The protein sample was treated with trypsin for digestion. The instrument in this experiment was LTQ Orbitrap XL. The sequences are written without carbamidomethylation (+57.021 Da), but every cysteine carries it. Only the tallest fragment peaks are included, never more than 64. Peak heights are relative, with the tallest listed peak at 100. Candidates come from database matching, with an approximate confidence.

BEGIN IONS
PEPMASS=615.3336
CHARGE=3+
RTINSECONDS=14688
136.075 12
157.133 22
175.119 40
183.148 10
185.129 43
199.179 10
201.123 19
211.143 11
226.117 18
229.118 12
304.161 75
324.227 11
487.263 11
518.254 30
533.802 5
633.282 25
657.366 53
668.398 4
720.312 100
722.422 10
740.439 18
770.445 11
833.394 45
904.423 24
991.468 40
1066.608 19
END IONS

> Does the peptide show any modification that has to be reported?
Modifications to report: none.

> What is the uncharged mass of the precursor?
Applying (m/z − 1.00728) × 3 yields 1842.979 Da.

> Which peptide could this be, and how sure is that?
IATPILMISALSDVDER
Chance of being right: 99%

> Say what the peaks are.
a2	157.133
y1	175.119
internal-PI-CO	183.148
b2	185.129
internal-IS	201.123
internal-PI	211.143
y2	304.161
internal-PIL	324.227
y4	518.254
y5	633.282
y6	720.312
b7-H2O	722.422
b7	740.439
y7	833.394
y8	904.423
y9	991.468

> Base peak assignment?
m/z 720.312: y6, the last 6 residues (SDVDER), charge 1+.

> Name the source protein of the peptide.
DNA-binding response regulator (PP_2907, Q88IU2), residues 72 to 88.

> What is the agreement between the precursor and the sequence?
The m/z calculates to 615.3326, so the error is +1.6 ppm.